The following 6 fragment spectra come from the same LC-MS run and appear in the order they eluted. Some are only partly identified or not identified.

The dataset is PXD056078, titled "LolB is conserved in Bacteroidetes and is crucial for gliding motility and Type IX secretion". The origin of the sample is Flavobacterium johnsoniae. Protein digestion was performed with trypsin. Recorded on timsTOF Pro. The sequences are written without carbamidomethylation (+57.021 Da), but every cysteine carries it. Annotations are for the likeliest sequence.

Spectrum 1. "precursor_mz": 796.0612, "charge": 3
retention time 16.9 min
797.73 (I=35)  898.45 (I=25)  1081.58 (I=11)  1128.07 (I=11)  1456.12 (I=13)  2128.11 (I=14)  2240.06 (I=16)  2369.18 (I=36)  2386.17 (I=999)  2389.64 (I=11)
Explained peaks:
- y(10)+, 1081.58
- y(16)++, 898.45
- y(20)++, 1128.07
- b(20)+, 2240.06
- prec+, 2386.17
Sequence: METTKPESWNTPSGPKPENKK (0.60)

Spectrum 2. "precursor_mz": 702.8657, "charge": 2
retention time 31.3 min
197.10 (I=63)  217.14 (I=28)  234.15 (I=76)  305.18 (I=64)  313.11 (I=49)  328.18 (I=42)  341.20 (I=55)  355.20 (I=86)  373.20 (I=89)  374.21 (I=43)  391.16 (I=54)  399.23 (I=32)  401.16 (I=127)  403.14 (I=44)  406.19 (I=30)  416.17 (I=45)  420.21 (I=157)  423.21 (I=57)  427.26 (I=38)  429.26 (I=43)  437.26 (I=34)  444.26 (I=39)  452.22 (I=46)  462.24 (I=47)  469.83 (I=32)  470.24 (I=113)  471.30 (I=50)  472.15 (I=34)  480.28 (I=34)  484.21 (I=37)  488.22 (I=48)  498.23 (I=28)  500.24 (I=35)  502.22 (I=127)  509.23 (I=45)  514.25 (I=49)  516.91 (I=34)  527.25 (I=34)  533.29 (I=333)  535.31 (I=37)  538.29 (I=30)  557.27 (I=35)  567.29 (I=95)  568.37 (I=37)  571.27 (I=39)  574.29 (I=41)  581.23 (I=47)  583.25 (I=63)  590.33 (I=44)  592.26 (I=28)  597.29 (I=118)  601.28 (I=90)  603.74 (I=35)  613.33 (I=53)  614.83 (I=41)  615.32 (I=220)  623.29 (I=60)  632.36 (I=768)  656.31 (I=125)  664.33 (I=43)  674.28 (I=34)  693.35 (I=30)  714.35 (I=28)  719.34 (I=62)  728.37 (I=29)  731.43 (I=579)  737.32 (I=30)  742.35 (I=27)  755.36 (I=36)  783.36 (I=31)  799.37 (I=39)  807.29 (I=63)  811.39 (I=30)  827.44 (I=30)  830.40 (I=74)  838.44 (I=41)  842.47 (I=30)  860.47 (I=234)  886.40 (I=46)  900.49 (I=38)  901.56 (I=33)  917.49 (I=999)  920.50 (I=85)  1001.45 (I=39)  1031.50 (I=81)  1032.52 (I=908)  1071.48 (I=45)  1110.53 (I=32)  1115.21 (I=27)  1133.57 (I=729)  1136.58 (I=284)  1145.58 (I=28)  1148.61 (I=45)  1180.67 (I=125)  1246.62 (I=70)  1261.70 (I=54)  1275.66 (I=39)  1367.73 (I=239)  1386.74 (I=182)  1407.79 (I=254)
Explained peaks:
- y(2)+ +SK, 234.15
- y(3)+ +A, 305.18
- y(4)+ +D, 420.21
- y(5)+ +L, 533.29
- y(6)+ +V, 632.36
- y(7)+ +V, 731.43
- y(8)+ +E, 860.47
- y(9)+ +G, 917.49
- y(10)+ +D, 1032.52
- y(11)+ +T, 1133.57
- y(11)++, 567.29
- y(8)-H2O+, 842.47
- y(12)-H2O++, 614.83
- y(12)-NH3++, 615.32
- b(4)-H2O+, 355.20
- b(6)-H2O+, 527.25
- b(8)-H2O+, 755.36
- internal VVLD, 427.26
Sequence: GTITDGEVVLDASK (0.99)
Cleavages seen: 10 of 13

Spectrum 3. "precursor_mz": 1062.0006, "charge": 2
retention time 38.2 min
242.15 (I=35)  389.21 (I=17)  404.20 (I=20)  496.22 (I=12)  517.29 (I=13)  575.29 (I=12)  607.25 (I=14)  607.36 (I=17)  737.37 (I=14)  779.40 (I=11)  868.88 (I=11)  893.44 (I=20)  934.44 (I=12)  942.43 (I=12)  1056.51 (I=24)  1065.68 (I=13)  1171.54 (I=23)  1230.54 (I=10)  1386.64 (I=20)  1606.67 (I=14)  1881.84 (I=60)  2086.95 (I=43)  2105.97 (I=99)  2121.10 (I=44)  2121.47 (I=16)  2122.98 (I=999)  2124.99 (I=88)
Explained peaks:
- y(5)+, 607.36
- y(7)+ +GD, 779.40
- y(8)+ +N, 893.44
- y(9)+ +Y, 1056.51
- y(10)+ +D, 1171.54
- y(12)+ +SQ, 1386.64
- y(16)+, 1881.84
- b(6)+, 737.37
- b(10)+, 1230.54
- b(8)-H2O+, 934.44
- prec+, 2122.98
Sequence: IQFQGYSQDYNGDYLVGR (0.90)
Cleavages seen: 7 of 17

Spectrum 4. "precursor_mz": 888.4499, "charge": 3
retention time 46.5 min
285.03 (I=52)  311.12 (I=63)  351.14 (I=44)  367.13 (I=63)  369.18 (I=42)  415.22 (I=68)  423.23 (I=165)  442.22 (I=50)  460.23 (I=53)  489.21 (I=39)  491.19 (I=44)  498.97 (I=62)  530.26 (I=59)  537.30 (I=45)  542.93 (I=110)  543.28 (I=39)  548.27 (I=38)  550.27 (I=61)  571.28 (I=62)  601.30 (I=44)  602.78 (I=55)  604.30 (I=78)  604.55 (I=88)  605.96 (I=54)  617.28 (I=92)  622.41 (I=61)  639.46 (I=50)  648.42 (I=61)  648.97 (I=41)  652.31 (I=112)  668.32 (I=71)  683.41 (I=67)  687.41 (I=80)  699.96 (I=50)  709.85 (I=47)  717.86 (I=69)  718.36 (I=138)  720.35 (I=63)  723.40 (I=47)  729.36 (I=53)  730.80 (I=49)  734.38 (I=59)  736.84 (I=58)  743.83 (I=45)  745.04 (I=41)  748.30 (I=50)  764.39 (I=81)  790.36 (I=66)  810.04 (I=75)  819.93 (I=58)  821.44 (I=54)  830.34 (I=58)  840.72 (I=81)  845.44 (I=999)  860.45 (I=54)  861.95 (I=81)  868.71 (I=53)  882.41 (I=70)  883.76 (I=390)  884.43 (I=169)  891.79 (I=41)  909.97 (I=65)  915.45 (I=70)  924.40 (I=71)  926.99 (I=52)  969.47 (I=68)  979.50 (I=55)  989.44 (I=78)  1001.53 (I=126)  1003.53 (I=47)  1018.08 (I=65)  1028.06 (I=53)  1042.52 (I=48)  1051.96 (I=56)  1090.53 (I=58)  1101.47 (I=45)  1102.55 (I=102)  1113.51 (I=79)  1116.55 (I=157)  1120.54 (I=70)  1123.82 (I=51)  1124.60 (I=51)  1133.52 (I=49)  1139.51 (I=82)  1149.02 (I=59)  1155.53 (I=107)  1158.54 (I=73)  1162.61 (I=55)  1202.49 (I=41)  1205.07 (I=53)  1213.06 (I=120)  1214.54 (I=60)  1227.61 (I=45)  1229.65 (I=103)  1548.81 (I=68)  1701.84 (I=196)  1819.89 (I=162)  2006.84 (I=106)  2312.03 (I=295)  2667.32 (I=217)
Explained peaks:
- y(6)+, 548.27
- y(9)+ +PIS, 845.44
- y(9)++, 423.23
- y(11)+ +GV, 1001.53
- y(12)+ +D, 1116.55
- y(13)+ +I, 1229.65
- y(22)++, 1102.55
- b(5)+, 460.23
- y(6)-H2O+, 530.26
- y(7)-H2O+, 617.28
- y(12)-NH3++, 550.27
- b(5)-H2O+, 442.22
- b(6)-H2O+, 543.28
- b(17)-H2O+, 1701.84
- internal DGVP, 369.18
Sequence: GTTSITGTNEPLYVIDGVPISGDATGK (0.60)

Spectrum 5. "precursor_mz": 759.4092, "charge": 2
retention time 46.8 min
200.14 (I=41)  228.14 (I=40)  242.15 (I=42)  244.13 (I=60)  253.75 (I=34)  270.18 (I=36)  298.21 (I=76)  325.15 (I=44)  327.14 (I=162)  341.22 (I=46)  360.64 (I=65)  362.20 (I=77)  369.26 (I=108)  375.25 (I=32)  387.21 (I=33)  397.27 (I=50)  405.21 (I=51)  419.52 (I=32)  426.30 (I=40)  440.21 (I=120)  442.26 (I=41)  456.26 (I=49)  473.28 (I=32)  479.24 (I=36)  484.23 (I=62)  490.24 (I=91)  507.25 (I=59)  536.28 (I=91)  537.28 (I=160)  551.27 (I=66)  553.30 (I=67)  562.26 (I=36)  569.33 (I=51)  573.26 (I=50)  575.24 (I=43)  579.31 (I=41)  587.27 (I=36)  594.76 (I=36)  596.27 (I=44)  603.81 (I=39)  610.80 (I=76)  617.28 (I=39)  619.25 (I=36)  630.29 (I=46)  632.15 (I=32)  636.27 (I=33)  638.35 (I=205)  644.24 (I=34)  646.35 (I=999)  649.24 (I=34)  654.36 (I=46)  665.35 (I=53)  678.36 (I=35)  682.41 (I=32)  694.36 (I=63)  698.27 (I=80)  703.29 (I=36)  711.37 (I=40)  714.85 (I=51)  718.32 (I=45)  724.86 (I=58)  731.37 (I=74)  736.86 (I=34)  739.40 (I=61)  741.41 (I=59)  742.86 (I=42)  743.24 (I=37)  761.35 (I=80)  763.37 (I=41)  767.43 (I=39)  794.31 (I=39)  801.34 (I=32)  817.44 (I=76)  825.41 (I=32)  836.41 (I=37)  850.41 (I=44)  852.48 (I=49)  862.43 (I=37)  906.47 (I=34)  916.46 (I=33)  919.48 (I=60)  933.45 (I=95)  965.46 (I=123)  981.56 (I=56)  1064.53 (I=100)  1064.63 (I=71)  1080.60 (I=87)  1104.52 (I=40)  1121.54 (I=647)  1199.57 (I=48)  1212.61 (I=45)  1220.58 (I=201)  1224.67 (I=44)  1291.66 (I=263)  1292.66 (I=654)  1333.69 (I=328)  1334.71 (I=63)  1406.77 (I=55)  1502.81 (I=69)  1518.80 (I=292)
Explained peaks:
- y(5)+, 536.28
- y(7)+ +NW, 836.41
- y(8)+ +E, 965.46
- y(9)+ +V, 1064.53
- y(10)+ +G, 1121.54
- y(11)++ +V, 610.80
- y(12)+ +L, 1333.69
- b(3)+ +IAL, 298.21
- b(7)+, 682.41
- y(10)-NH3+, 1104.52
- y(13)-NH3++, 694.36
Sequence: IALVGVENWGANFK (0.99)
Cleavages seen: 7 of 13

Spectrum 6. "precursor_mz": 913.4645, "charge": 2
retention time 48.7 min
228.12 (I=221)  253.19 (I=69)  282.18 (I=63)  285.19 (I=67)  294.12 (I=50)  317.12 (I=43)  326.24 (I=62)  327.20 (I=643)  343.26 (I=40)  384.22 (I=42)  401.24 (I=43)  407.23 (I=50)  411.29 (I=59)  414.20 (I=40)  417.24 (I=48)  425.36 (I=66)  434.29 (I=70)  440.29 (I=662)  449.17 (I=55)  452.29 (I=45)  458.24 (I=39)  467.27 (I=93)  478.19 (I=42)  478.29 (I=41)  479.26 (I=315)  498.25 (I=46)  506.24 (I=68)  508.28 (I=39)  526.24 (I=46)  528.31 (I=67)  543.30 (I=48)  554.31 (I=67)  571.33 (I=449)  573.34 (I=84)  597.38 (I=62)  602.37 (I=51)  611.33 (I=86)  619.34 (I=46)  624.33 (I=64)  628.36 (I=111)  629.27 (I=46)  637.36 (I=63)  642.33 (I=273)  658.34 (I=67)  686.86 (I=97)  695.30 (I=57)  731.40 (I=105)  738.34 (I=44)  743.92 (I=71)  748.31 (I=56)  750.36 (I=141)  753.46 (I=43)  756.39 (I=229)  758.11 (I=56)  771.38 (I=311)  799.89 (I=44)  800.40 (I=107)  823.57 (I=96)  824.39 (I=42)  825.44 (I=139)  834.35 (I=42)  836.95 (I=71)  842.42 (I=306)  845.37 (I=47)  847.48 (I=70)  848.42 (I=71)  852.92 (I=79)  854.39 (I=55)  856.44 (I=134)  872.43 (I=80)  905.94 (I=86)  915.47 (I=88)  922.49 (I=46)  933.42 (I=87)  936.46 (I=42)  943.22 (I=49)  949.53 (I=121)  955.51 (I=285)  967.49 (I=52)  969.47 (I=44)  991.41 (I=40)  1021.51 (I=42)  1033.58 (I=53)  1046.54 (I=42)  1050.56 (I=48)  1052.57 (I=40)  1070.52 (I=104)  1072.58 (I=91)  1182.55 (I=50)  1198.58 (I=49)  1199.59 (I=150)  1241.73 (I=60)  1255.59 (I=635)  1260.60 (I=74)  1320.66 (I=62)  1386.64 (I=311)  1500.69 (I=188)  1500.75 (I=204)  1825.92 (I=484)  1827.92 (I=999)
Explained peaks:
- y(5)+, 479.26
- y(6)+ +Y, 642.33
- y(7)+ +E, 771.38
- y(8)+ +A, 842.42
- y(10)+ +DI, 1070.52
- y(11)+ +Q, 1198.58
- y(12)+ +G, 1255.59
- y(13)+ +M, 1386.64
- y(14)++ +I, 750.36
- y(15)++ +V, 799.89
- y(16)++ +L, 856.44
- b(3)+ +NLV, 327.20
- b(4)+ +I, 440.29
- b(5)+ +M, 571.33
- b(6)+ +G, 628.36
- y(8)-H2O+, 824.39
- b(5)-NH3+, 554.31
- b(6)-NH3+, 611.33
- b(8)-NH3+, 854.39
- b(9)-NH3+, 967.49
- prec+, 1825.92
- internal LVI, 326.24
Sequence: NLVIMGQDIAEYGGAFK (0.99)
Cleavages seen: 11 of 16